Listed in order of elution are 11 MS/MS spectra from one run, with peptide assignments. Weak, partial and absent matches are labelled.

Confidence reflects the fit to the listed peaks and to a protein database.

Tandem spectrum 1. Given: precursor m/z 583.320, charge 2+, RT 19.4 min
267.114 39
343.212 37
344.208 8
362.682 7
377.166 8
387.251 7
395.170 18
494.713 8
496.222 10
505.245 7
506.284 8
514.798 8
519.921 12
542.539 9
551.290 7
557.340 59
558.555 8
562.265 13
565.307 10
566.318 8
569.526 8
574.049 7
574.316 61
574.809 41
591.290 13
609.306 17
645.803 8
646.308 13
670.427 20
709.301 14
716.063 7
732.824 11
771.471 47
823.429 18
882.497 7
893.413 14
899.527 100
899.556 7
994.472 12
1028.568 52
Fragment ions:
- 343.212: y(3)
- 557.340: y(5)
- 670.427: y(6)
- 771.471: y(7)
- 899.527: y(8)
- 1028.568: y(9)
- 514.798: y(9)^2
- 395.170: b(3)
- 496.222: b(4)
- 609.306: b(5)
- 823.429: b(7)
- 882.497: y(8)-NH3
- 506.284: y(9)-NH3^2
- 591.290: b(5)-H2O
- 574.316: parent-H2O^2
- 574.809: parent-NH3^2
Call: HQ[+0.9840]QTITIPAR (99%)

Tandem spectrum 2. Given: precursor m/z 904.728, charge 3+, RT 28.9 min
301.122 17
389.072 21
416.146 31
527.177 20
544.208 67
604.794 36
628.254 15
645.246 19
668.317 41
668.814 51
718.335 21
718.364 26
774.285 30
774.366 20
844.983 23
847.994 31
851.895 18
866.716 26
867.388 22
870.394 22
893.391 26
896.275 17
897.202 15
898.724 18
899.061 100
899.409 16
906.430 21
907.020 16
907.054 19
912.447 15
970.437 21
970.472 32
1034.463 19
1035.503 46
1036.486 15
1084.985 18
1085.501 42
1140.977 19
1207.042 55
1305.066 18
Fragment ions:
- 668.814: y(12)^2
- 718.335: y(13)^2
- 970.437: y(17)^2
- 1034.463: y(18)^2
- 1084.985: y(19)^2
- 866.716: y(23)^3
- 416.146: b(4)
- 544.208: b(5)
- 645.246: b(6)
- 527.177: b(5)-NH3
- 898.724: parent-H2O^3
- 899.061: parent-NH3^3
Call: NGEDQTQDM[+15.9949]ELVETRPSGDGNFQ[+0.9840]K (35%) / NGEDQTQDM[+15.9949]ELVETRPSGDGN[+0.9840]FQK (25%) / NGEDQTQ[+0.9840]DM[+15.9949]ELVETRPSGDGNFQK (5%)

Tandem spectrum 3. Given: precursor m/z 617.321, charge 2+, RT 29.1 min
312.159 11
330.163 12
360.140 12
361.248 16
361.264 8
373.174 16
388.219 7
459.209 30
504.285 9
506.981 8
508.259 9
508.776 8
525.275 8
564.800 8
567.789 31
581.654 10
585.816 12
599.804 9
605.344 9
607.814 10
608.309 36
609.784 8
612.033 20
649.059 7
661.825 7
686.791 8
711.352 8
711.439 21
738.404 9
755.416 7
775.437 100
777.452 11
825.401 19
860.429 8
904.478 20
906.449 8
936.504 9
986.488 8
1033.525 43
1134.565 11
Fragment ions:
- 361.248: y(3)
- 775.437: y(7)
- 388.219: y(7)^2
- 904.478: y(8)
- 1033.525: y(9)
- 1134.565: y(10)
- 567.789: y(10)^2
- 330.163: b(3)
- 459.209: b(4)
- 711.439: y(7)-CH4SO
- 508.259: y(9)-H2O^2
- 312.159: b(3)-H2O
- 608.309: parent-H2O^2
- 360.140: internal TEE
Call: VTEEPM[+15.9949]GITLK (40%) / LSQ[+0.9840]EEILGSTR (20%)

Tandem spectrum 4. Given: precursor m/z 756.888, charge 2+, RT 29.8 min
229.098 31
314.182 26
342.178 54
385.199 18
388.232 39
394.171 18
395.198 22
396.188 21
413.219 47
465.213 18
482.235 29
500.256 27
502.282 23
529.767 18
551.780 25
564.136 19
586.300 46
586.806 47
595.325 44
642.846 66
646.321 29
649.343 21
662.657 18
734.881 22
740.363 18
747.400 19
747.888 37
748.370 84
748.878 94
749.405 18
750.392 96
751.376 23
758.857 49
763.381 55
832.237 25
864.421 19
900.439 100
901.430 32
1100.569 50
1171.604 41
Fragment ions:
- 388.232: y(3)
- 502.282: y(4)
- 649.343: y(5)
- 763.381: y(6)
- 900.439: y(7)
- 1100.569: y(9)
- 1171.604: y(10)
- 586.300: y(10)^2
- 642.846: y(11)^2
- 229.098: b(2)
- 342.178: b(3)
- 413.219: b(4)
- 500.256: b(5)
- 750.392: b(7)
- 864.421: b(8)
- 395.198: b(4)-H2O
- 396.188: b(4)-NH3
- 482.235: b(5)-H2O
- 595.325: b(6)-H2O
- 314.182: a(3)
- 747.888: parent-H2O^2
- 748.370: parent-NH3^2
- 586.806: y(10)^2 isotope
Call: [+57.0215]-GNLASIHNFNVNR (75%)

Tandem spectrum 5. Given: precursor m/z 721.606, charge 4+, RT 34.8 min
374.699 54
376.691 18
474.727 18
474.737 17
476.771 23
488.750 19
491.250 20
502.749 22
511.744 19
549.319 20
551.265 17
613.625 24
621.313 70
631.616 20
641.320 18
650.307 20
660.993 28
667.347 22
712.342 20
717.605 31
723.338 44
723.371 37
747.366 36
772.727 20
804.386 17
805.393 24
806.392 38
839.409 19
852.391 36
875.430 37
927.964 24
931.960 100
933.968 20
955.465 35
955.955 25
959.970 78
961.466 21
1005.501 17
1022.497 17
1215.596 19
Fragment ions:
- 650.307: y(5)
- 747.366: y(6)
- 804.386: y(7)
- 875.430: y(8)
- 613.625: b(16)^3
- 955.465: b(17)^2
Call: FKQM[+31.9898]TEALGPSTIRDMAVAGPEM[+15.9949]QVK (15%) / FKQMTEALGPSTIRDM[+31.9898]AVAGPEM[+15.9949]QVK (15%)

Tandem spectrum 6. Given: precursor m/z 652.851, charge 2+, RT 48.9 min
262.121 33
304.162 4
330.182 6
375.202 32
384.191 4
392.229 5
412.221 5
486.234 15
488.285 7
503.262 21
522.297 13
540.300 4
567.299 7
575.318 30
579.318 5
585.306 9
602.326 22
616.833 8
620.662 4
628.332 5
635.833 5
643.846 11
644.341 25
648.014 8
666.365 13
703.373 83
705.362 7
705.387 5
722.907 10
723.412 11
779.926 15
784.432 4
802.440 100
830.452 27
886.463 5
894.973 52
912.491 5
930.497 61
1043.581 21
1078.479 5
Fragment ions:
- 304.162: y(2)
- 488.285: y(4)
- 575.318: y(5)
- 703.373: y(6)
- 802.440: y(7)
- 1043.581: y(9)
- 522.297: y(9)^2
- 579.318: y(10)^2
- 262.121: b(2)
- 375.202: b(3)
- 503.262: b(4)
- 602.326: b(5)
- 930.497: b(8)
- 784.432: y(7)-H2O
- 486.234: b(4)-NH3
- 585.306: b(5)-NH3
- 912.491: b(8)-H2O
- 643.846: parent-H2O^2
- 644.341: parent-NH3^2
Call: FNLQVQSLAT[+27.9949]R (85%)

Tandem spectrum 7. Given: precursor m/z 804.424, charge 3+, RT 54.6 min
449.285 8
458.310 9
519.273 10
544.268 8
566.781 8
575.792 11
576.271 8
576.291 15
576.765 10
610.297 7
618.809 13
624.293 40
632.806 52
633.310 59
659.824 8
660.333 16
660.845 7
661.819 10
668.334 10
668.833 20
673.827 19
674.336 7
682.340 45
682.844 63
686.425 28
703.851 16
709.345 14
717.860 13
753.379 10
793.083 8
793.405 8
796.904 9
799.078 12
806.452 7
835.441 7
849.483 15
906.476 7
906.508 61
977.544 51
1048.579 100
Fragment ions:
- 458.310: y(4)
- 686.425: y(6)
- 849.483: y(7)
- 906.508: y(8)
- 977.544: y(9)
- 1048.579: y(10)
- 449.285: b(4)
- 835.441: b(7)
- 575.792: b(10)^2
- 632.806: b(11)^2
- 682.340: b(12)^2
- 717.860: b(13)^2
- 753.379: b(14)^2
- 566.781: b(10)-H2O^2
- 624.293: b(11)-NH3^2
- 673.827: b(12)-NH3^2
- 709.345: b(13)-NH3^2
- 576.291: b(10)^2 isotope
- 633.310: b(11)^2 isotope
- 682.844: b(12)^2 isotope
Call: IVVHPSW[+15.9949]NSNNVAAGYDIAVLR (35%)

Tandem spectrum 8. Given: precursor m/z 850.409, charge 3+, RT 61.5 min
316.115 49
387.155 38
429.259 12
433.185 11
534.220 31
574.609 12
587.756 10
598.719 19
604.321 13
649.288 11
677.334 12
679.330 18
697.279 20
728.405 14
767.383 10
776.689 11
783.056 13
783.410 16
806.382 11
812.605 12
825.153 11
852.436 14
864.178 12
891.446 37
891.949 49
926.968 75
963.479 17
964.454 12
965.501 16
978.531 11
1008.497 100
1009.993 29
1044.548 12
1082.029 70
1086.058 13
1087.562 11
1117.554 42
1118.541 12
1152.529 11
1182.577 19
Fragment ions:
- 604.321: y(6)
- 677.334: y(12)^2
- 783.410: y(14)^2
- 891.446: y(16)^2
- 926.968: y(17)^2
- 1008.497: y(18)^2
- 1082.029: y(19)^2
- 1117.554: y(20)^2
- 316.115: b(3)
- 387.155: b(4)
- 534.220: b(5)
- 697.279: b(6)
- 1152.529: b(21)^2
- 964.454: b(17)-H2O^2
- 891.949: y(16)^2 isotope
Call: DAEAFYASEVLSTNFK[+57.0215]DSEAAVK (25%) / DAEAFYASEVLSTNFKD[+57.0215]SEAAVK (10%)

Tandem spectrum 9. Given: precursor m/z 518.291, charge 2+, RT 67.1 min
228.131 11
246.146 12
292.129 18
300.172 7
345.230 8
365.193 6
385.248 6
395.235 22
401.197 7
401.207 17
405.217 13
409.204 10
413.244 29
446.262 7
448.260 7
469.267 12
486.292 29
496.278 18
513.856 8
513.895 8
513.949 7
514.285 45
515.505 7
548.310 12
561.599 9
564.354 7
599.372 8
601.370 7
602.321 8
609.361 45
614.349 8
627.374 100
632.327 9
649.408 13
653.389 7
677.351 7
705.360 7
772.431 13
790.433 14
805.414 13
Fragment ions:
- 246.146: y(2)
- 409.204: y(3)
- 401.207: b(4)
- 514.285: b(5)
- 627.374: b(6)
- 790.433: b(7)
- 496.278: b(5)-H2O
- 609.361: b(6)-H2O
- 772.431: b(7)-H2O
- 486.292: a(5)
- 292.129: internal YQ
- 405.217: internal LYQ
Call: TLEGILYQV (95%)

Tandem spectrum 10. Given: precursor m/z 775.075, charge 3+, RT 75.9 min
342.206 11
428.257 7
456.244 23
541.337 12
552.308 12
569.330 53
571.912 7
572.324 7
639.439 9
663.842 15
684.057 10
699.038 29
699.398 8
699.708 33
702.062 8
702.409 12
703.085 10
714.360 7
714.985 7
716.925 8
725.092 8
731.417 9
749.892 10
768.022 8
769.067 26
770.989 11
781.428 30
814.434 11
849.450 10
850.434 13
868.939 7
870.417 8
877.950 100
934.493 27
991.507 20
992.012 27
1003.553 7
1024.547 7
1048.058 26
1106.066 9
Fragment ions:
- 781.428: y(6)
- 663.842: y(10)^2
- 714.360: y(11)^2
- 749.892: y(12)^2
- 849.450: y(14)^2
- 877.950: y(15)^2
- 934.493: y(16)^2
- 991.507: y(17)^2
- 1048.058: y(18)^2
- 699.038: y(18)^3
- 342.206: b(3)
- 456.244: b(4)
- 569.330: b(5)
- 868.939: y(15)-H2O^2
- 552.308: b(5)-NH3
- 541.337: a(5)
- 769.067: parent-H2O^3
- 992.012: y(17)^2 isotope
Call: LDLNLGAQATW[+15.9949]TELPWLHTK (35%)

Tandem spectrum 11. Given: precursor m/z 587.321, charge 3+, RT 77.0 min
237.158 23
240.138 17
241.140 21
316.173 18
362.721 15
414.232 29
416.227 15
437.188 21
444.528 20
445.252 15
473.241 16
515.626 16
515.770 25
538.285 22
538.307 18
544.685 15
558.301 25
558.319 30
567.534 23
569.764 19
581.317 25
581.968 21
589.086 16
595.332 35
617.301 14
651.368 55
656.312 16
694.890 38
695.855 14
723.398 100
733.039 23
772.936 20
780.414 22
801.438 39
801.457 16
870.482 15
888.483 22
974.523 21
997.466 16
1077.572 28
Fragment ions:
- 558.319: y(4)
- 974.523: y(7)
- 538.285: y(8)^2
- 651.368: y(10)^2
- 694.890: y(11)^2
- 723.398: y(12)^2
- 772.936: y(13)^2
- 515.626: y(13)^3
- 801.438: y(14)^2
- 581.317: parent-H2O^3
Call: SAGVGSLITTW[+15.9949]LHVFR (70%)

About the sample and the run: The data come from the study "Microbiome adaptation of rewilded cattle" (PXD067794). The sample material stems from Bos taurus. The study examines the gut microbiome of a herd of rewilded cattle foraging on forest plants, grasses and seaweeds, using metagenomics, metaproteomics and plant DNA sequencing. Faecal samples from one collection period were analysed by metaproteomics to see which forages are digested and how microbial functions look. Experimental condition: material: feces; setting: rewilded free-ranging herd, forest and coastal foraging; extract: microbial cell protein, in-gel tryptic digest. Protease: trypsin. MS used: timsTOF Pro.